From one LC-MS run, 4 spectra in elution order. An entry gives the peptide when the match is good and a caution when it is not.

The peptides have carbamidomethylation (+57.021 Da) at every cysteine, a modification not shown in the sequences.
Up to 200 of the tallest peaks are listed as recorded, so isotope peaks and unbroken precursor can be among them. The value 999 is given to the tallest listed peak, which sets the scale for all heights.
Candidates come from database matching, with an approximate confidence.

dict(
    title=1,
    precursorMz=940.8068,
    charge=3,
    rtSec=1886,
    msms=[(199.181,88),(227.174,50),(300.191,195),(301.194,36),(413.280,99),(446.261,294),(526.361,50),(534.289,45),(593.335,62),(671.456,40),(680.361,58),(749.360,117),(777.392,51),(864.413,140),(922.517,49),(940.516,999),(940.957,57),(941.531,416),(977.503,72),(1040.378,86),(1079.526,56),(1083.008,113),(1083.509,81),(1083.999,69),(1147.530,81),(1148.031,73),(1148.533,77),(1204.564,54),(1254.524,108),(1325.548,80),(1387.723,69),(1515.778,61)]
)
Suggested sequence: SVILLEGDENYAQEQENLEKQELK selected as M+1 (very likely, 90%)
Explained intensity: 24%
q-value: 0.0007
Precursor neutral mass: 2819.399 Da (M+1 peak)
Order taken from the database: S1-I3, G7-A12, E14-K24
Matched peaks: 300.191 b3, 301.194 b3 isotope, 413.280 b4, 526.361 b5, 1083.008 y18^2+, 1083.509 y18^2+ isotope, 1147.530 y19^2+, 1148.031 y19^2+ isotope, 1148.533 y19^2+ 2nd isotope, 1387.723 y11, 1515.778 y12

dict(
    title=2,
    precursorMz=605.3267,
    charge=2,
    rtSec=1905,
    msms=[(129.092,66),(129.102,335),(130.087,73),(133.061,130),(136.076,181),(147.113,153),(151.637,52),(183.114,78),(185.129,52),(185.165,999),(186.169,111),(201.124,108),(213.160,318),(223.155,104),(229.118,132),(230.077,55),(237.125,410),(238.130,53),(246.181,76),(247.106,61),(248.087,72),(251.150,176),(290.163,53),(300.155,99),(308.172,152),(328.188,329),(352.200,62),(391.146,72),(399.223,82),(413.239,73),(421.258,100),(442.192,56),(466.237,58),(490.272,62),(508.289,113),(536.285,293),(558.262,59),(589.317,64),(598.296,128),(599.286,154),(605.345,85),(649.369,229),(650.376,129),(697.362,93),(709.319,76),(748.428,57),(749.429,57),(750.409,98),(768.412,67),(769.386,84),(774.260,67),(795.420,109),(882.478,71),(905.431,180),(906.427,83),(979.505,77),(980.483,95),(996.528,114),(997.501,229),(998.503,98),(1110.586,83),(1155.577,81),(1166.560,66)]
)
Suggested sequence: VLDLAVHITN[+0.9840]N (toss-up, 45%)
Precursor neutral mass: 1208.639 Da
Matched peaks: 133.061 y1, 185.165 a2, 186.169 a2 isotope, 213.160 b2, 230.077 y2-H2O, 248.087 y2, 300.155 internal DLA, 308.172 internal AVH, 328.188 b3, 352.200 internal HIT, 399.223 internal DLAV, 413.239 internal LDLA, 421.258 internal LAVH, 599.286 y5, 748.428 b7, 769.386 y7, 882.478 y8, 979.505 y9-H2O, 980.483 y9-NH3, 997.501 y9, 998.503 y9 isotope, 1110.586 y10

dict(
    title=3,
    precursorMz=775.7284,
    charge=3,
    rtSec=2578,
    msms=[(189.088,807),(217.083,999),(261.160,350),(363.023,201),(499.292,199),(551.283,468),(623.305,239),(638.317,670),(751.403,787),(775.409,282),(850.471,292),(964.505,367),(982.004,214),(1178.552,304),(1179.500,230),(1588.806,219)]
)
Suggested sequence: SEFDNVELKDLANVLSFGEAK (very likely, 90%)
Explained intensity: 66%
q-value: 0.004
Precursor neutral mass: 2324.163 Da
Order taken from the database: S1-E2, F3-A12, F17-K21
Matched peaks: 189.088 a2, 217.083 b2, 551.283 y5, 638.317 y6, 751.403 y7, 850.471 y8, 964.505 y9

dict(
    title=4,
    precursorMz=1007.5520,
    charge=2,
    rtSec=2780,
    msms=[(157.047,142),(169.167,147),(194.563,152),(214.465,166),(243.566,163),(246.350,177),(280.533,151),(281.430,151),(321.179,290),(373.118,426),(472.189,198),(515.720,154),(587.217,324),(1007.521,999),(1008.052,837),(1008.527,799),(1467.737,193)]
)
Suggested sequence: CTQ[-17.0265]VDINEKVIALLLSSK (toss-up, 40%)
Precursor neutral mass: 2013.089 Da
Matched peaks: 321.179 y3, 373.118 b3, 472.189 b4, 587.217 b5

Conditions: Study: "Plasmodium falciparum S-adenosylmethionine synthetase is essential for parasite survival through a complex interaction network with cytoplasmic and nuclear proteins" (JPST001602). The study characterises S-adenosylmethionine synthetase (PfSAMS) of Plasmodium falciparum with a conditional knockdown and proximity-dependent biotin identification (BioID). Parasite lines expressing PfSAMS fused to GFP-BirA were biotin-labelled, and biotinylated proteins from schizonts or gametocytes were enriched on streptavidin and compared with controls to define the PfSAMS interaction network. Digested with trypsin. The data were collected using HCD fragmentation.